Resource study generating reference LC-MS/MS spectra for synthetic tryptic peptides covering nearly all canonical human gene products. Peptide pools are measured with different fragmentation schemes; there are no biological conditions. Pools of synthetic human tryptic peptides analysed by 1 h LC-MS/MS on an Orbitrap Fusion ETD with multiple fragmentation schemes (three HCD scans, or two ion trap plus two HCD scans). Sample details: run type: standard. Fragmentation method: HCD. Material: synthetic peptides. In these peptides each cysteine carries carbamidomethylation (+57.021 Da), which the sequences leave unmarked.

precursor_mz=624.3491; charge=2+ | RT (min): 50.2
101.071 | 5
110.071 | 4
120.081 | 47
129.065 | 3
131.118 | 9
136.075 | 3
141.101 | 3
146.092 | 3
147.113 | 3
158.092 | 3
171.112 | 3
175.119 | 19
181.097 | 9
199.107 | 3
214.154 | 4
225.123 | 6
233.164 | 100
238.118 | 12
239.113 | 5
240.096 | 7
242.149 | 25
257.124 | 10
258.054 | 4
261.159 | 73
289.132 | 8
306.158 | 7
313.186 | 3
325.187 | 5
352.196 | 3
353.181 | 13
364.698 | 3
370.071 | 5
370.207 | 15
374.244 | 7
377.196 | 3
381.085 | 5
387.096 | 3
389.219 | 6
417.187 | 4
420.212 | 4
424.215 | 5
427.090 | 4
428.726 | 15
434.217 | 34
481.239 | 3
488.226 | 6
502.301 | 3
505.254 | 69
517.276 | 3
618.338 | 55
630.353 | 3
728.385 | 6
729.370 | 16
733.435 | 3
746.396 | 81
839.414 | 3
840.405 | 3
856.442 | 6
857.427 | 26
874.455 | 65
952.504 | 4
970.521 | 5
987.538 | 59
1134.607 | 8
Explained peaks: 175.12: y1, 306.16: y2, 377.20: y3, 434.22: y4, 505.25: y5, 618.34: y6, 746.40: y7, 874.46: y8, 987.54: y9, 1134.61: y10, 261.16: b2, 374.24: b3, 502.30: b4, 630.35: b5, 158.09: y1-NH3, 289.13: y2-NH3, 417.19: y4-NH3, 488.23: y5-NH3, 729.37: y7-NH3, 857.43: y8-NH3, 970.52: y9-NH3, 233.16: a2, 129.07: internal-AG, 214.15: internal-LQ-CO, 242.15: internal-LQ, 257.12: internal-QQ, 313.19: internal-QIA, 370.21: internal-LQQ, 389.22: internal-FLQ, 517.28: internal-FLQQ, 101.07: immonium Q, 120.08: immonium F
Ranked matches:
1. LFLQQIAGAMR: 99%
Theoretical neutral mass: 1246.6856 Da
Precursor mass error: -1.6 ppm
Intensity explained: 82%
Bond coverage: 10 of 10